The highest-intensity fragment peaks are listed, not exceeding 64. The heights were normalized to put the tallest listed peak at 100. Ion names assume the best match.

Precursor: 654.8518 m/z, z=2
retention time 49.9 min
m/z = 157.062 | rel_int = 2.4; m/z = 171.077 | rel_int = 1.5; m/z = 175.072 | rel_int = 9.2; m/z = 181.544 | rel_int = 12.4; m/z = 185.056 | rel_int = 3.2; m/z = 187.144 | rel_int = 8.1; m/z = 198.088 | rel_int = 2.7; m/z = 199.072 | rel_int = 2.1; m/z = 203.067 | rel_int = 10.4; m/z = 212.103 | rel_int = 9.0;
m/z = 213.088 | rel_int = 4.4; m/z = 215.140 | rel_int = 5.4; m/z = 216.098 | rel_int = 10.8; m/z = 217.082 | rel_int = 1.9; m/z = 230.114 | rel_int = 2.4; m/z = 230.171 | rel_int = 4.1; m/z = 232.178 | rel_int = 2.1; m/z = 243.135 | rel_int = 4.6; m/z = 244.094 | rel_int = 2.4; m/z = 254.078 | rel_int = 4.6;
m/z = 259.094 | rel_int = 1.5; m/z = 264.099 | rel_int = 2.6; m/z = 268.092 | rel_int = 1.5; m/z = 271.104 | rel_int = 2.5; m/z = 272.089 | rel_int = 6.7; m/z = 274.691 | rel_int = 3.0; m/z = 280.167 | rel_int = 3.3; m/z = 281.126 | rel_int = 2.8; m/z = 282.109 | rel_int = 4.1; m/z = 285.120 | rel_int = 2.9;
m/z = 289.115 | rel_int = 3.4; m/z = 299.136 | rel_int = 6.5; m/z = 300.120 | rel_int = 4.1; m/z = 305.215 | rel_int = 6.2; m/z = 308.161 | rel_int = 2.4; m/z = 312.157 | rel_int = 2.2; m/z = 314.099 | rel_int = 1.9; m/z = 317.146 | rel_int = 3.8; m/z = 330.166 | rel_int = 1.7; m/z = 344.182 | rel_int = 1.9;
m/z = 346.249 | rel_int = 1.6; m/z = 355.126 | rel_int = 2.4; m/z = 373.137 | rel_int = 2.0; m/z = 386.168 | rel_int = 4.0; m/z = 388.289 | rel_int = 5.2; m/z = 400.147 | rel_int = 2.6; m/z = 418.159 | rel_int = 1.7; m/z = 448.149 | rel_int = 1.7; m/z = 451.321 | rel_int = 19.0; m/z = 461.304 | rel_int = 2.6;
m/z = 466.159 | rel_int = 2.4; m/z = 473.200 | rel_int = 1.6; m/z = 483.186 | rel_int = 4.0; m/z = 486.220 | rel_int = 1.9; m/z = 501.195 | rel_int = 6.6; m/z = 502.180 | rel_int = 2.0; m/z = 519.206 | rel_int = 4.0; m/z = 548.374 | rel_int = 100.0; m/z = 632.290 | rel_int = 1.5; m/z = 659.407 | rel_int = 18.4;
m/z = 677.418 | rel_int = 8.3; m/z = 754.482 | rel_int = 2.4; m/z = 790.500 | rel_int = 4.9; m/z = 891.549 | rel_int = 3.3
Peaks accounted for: 451.321 is y1 +K[TMTpro], 548.374 is y2 +P, 677.418 is y3 +E, 790.500 is y4 +L, 891.549 is y5 +T, 203.067 is b2 +DS, 418.159 is b4 +SQ, 519.206 is b5 +T, 632.290 is b6 +L, 659.407 is y3-H2O, 185.056 is b2-H2O, 272.089 is b3-H2O, 400.147 is b4-H2O, 501.195 is b5-H2O, 502.180 is b5-NH3, 175.072 is a2, 187.144 is TL-CO internal, 198.088 is SQ-H2O internal, 212.103 is QT-H2O internal, 215.140 is TL internal, 216.098 is SQ internal, 230.114 is QT internal, 243.135 is LE internal, 299.136 is SQT-H2O internal, 317.146 is SQT internal, 344.182 is TLE internal, 305.215 is intact tag
Rank 1: DSSQTLEPK[TMTpro] [high]
Intensity explained: 71%
Bond coverage: 6 of 8
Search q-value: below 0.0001
Protein: Synaptojanin-1 (Synj1, Q8CHC4)
Protein positions: 1095-1103
Species: Mus musculus
Neutral mass: 1307.689 Da

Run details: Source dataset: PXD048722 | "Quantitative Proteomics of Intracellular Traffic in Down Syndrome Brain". The sample was obtained from Mus musculus. The sample: strain: Ts65Dn x B6C3F1 offspring; material: cerebral cortex synaptic fraction; extract: Triton-insoluble synaptic fraction. Proteolysis: trypsin. Instrument | Orbitrap Fusion.